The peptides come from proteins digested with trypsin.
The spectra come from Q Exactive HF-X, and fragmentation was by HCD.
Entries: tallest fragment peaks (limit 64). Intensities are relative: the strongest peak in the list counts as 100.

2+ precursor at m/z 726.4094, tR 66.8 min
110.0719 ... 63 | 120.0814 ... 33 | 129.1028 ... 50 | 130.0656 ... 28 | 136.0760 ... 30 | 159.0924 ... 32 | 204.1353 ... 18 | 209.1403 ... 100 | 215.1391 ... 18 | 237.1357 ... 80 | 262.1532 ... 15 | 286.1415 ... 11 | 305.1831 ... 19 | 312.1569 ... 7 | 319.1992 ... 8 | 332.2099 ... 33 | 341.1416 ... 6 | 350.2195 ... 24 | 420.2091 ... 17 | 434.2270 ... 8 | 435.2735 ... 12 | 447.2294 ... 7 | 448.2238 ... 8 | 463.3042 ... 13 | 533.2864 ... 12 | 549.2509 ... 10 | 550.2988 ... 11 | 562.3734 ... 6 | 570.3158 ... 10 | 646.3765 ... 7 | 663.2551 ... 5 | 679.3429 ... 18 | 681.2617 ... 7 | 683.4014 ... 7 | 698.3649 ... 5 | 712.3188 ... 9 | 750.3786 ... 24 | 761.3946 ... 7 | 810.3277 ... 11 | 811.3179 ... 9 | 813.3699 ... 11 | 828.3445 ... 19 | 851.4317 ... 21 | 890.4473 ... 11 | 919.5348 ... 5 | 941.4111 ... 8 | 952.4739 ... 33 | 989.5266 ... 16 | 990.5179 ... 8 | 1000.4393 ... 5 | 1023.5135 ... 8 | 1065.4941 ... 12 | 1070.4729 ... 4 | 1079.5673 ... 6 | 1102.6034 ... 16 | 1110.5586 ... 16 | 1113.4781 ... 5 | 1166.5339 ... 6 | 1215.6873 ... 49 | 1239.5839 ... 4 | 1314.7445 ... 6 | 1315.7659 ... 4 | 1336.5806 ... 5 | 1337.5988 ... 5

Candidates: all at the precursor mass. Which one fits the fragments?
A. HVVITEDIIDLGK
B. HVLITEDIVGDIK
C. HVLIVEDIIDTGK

Option C: HVLIVEDIIDTGK.

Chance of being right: 0.99
What each peak is: 209.1403 a2, 237.1357 b2, 110.0719 imm. H, 129.1028 y1-H2O, 1215.6873 y11, 332.2099 b3-H2O, 350.2195 b3, 305.1831 y3, 204.1353 y2, 420.2091 y4, 989.5266 y9, 1102.6034 y10, 463.3042 b4, 890.4473 y8, 646.3765 y6, 562.3734 b5, 1314.7445 y12, 919.5348 b8
Likely co-fragmented peptide: NNHNNSFLESATTAEDFLR, charge 3, m/z 727.34; its peaks: 435.2735 y3, 550.2988 y4, 679.3429 y5, 750.3786 y6, 828.3445 b7, 851.4317 y7, 952.4739 y8, 1023.5135 y9, 1070.4729 b9, 1239.5839 y11